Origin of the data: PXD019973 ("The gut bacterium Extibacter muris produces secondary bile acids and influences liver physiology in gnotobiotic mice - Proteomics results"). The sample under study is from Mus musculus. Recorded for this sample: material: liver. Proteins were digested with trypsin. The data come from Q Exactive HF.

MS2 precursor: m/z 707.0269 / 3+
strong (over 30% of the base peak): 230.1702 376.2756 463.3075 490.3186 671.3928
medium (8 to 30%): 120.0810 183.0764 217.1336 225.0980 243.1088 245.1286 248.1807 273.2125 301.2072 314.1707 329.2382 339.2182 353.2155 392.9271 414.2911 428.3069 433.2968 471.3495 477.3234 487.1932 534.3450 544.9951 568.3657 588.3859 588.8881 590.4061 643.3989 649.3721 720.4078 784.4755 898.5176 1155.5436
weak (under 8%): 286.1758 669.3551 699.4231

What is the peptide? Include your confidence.
[+42.0106]-SAIQNLHSFDPFADASK[+229.1629]
ID confidence: 99%

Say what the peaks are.
cleaved tag (230.1702), y1+ (376.2756), y2+ (463.3075), y3+ (534.3450), int HSFD (487.1932), y4+ (649.3721), imm. F (120.0810), b2-H2O+ (183.0764), b10+ (1155.5436), y5+ (720.4078), b3+ (314.1707), a3+ (286.1758), b6+ (669.3551)

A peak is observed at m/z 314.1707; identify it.
The ion at m/z 314.1707 is b3+, corresponding to the first 3 residues (SAI), charge 1+.

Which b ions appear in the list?
b3, b6 and b10.

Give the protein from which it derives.
Eukaryotic translation initiation factor 1 (Eif1, P48024), residues 2 to 18.

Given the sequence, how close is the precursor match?
Computed m/z 707.0268, giving +0.2 ppm error.